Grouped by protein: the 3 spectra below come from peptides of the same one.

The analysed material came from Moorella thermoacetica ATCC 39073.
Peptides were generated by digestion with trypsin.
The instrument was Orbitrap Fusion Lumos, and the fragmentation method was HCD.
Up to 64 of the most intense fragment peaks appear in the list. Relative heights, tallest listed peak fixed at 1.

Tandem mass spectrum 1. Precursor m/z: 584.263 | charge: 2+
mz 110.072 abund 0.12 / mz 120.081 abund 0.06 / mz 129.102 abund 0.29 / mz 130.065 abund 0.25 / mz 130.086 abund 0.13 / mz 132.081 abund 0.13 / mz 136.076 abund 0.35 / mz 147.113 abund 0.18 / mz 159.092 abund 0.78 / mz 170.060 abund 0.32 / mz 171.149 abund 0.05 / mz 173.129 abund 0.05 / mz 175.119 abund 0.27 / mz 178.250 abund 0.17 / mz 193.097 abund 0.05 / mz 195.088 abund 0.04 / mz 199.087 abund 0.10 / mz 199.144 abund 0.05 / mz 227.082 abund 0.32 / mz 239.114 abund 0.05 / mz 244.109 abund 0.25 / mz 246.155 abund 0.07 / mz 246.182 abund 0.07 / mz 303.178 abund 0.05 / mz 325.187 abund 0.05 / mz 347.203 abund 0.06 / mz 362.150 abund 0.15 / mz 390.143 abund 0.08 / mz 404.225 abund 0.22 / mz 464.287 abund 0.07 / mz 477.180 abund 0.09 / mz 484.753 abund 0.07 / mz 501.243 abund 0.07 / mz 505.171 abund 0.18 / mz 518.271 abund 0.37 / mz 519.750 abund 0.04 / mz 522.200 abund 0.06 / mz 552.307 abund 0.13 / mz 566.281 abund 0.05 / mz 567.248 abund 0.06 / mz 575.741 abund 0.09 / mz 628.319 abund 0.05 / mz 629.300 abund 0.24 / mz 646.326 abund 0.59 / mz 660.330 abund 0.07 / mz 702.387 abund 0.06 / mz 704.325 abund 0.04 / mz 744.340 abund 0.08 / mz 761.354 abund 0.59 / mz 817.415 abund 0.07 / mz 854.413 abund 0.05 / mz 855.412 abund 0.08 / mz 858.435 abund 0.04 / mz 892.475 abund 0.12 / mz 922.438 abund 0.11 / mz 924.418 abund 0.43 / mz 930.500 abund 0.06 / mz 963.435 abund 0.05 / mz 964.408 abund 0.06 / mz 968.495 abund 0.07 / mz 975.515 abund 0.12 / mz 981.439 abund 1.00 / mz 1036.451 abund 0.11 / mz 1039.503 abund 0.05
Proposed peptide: WGYDQNGTAR - confident, 99%
Labelled peaks:
- Imm-Y, 136.076
- Imm-W, 159.092
- y1, 175.119
- b2, 244.109
- y2, 246.155
- y3, 347.203
- y4, 404.225
- y5-NH3, 501.243
- y5, 518.271
- b4, 522.200
- precursor-NH3(2+), 575.741
- y6-H2O, 628.319
- y6-NH3, 629.300
- y6, 646.326
- y7-NH3, 744.340
- y7, 761.354
- y8, 924.418
- y9-H2O, 963.435
- y9-NH3, 964.408
- y9, 981.439
Probable co-eluting peptide: KM[Oxidation]EAIDFAVK, 2+, precursor 584.31. Ions: y1 147.113, y2 246.182, y4 464.287, b6 704.325, y8 892.475, b8 922.438

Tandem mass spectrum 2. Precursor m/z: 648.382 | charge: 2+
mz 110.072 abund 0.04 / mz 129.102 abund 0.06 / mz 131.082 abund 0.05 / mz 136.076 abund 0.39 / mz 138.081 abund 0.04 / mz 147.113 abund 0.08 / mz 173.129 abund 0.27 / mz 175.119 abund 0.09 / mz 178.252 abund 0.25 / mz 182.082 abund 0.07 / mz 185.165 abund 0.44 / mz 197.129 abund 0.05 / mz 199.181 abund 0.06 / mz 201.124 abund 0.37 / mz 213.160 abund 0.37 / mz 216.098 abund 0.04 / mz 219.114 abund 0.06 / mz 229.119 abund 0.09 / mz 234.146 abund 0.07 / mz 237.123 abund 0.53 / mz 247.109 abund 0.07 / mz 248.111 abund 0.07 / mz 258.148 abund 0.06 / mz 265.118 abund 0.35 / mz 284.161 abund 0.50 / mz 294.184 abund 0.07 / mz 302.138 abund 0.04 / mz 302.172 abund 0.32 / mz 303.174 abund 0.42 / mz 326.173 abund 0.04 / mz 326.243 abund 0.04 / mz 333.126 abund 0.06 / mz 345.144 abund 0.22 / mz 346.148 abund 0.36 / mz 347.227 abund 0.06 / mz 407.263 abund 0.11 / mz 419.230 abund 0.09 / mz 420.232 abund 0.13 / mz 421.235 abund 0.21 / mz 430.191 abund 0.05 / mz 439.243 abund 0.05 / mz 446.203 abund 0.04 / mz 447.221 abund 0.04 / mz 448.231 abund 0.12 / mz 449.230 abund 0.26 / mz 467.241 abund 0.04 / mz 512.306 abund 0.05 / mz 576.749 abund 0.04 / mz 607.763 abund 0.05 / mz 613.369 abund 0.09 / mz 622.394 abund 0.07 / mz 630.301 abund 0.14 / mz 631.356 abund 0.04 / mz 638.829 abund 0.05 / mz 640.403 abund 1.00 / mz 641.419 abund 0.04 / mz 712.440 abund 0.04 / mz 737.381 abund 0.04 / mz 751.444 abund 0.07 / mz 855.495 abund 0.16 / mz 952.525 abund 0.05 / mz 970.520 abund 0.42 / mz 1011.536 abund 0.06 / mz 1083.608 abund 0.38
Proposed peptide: VLIDSQPPVISK - confident, 99%
Labelled peaks:
- y1-H2O, 129.102
- y1, 147.113
- a2, 185.165
- b2, 213.160
- y2, 234.146
- int. PPV, 294.184
- b3, 326.243
- y3, 347.227
- int. PPVI, 407.263
- y6-H2O, 622.394
- y6, 640.403
- y8, 855.495
- y9, 970.520
- y10, 1083.608

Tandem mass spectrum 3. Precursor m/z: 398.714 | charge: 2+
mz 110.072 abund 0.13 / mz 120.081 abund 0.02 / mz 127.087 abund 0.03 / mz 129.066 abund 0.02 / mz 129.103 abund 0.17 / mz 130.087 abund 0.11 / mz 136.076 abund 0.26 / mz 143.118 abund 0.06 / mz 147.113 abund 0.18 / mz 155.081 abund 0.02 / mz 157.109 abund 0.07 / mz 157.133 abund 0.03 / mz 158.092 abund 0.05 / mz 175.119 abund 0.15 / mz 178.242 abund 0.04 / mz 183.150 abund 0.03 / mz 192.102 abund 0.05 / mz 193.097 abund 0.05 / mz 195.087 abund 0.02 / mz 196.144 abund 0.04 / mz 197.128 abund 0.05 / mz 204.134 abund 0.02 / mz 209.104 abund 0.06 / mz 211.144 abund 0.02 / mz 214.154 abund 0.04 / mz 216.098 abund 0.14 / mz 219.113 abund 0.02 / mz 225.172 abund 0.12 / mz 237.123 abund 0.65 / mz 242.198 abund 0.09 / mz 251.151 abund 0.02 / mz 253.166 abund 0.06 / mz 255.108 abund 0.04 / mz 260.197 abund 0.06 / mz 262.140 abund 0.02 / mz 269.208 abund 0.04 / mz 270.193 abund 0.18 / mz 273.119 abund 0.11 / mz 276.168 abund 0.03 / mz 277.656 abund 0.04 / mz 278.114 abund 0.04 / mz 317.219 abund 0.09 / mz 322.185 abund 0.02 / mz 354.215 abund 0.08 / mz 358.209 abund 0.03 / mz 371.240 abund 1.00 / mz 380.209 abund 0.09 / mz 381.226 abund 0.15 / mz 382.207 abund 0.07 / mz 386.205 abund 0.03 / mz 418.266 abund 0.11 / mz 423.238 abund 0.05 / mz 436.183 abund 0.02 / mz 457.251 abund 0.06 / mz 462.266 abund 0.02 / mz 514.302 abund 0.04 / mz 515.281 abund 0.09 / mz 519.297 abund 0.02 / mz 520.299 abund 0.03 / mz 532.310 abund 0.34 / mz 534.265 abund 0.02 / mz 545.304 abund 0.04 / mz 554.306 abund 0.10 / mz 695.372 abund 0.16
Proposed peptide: TYNTGIK - confident, 99%
Labelled peaks:
- y1-H2O, 129.103
- y1-NH3, 130.087
- Imm-Y, 136.076
- y1, 147.113
- a2, 237.123
- int. NTG-H2O, 255.108
- y2, 260.197
- int. NTG, 273.119
- y3, 317.219
- int. NTGI, 386.205
- y4, 418.266
- int. YNTG, 436.183
- y5-H2O, 514.302
- y5-NH3, 515.281
- y5, 532.310
- y6, 695.372

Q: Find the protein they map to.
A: Uncharacterized protein (Moth_0343, Q2RLL2).

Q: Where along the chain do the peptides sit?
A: WGYDQNGTAR (220-229), TYNTGIK (535-541), VLIDSQPPVISK (818-829).

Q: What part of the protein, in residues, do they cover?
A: They cover 3% of the protein, 29 of its 913 residues.